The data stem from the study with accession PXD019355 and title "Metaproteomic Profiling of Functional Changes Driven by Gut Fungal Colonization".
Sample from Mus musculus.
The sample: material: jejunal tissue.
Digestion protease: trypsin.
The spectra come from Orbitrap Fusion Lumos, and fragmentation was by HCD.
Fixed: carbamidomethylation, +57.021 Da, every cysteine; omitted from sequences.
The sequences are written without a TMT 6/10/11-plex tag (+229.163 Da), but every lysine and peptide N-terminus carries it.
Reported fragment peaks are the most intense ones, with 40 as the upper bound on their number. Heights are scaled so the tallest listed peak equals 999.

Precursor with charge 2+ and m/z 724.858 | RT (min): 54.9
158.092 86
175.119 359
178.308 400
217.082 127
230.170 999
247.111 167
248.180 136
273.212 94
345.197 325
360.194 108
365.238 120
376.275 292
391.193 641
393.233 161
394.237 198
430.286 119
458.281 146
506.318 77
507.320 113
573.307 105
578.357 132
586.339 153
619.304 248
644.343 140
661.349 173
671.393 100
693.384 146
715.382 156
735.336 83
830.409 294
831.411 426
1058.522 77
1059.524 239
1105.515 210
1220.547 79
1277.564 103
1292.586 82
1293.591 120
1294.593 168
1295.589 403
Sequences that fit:
* DLQEDLDSER (99%)
Modifications: only the fixed ones
Theoretical neutral mass: 1447.6994 Da
Bond coverage: 7 of 9
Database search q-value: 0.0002
Source protein: Myosin-11 (Myh11, O08638)
Location: 1122-1131
Protein's organism: Mus musculus
Precursor neutral mass: 1447.701 Da
Residues whose order the peaks leave open: L6-D7, S8-E9
Assignments:
158.092	y1-NH3+
175.119	y1+
230.170	whole tag
345.197	b1+
391.193	y3+
430.286	a2+
458.281	b2+
586.339	b3+
619.304	y5+
715.382	b4+
830.409	b5+
1058.522	b7+